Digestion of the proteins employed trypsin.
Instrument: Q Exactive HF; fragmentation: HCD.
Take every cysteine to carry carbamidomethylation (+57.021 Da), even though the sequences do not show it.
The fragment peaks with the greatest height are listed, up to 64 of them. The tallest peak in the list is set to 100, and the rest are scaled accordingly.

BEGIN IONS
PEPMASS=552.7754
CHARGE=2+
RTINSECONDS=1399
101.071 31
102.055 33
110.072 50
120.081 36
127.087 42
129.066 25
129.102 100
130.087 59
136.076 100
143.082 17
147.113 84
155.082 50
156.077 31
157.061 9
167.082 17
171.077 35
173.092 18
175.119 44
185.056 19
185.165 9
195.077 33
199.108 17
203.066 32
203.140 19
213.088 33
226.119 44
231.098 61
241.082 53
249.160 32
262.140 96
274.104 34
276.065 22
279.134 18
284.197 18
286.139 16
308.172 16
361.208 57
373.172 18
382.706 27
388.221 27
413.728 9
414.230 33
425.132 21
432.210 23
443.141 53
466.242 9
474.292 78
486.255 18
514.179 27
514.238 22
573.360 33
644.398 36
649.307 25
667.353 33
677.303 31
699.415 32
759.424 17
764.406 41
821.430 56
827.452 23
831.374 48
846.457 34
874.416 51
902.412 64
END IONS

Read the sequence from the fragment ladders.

The precursor appears at m/z 552.7754 with charge 2+; its neutral mass is 1103.536 Da.

y ladder (C-terminus first), start = water + proton (19.018):
y1 147.113: +128.095 = K
y2 262.140: +115.027 = D
y3 361.208: +99.068 = V
y4 474.292: +113.084 = L/I
y5 573.360: +99.068 = V
y6 644.398: +71.038 = A
y7 759.424: +115.026 = D
y8 846.457: +87.033 = S
From the end of the y ladder to the whole peptide (MH+): 258.09 = a gap consistent with E + E

The steps fix (258.09 Da)SDAVLVDK, where a mass stands for residues that they leave open. L stands for leucine or isoleucine, which have the same mass.

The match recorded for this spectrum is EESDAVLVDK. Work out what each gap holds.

EE weighs 258.085, for the gap of 258.09.
Total: 1103.535 Da calculated, 1103.536 Da from the precursor.

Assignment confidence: near certain
Marked peaks: a1 at 102.055, y1-H2O at 129.102, y1-NH3 at 130.087, y1 at 147.113, a2 at 231.098, b2-H2O at 241.082, y2 at 262.140, internal-SDA at 274.104, internal-AVL at 284.197, internal-DAV at 286.139, y3 at 361.208, internal-SDAV at 373.172, b4-H2O at 443.141, y4 at 474.292, b5-H2O at 514.179, y5 at 573.360, y6 at 644.398, y7 at 759.424, y8 at 846.457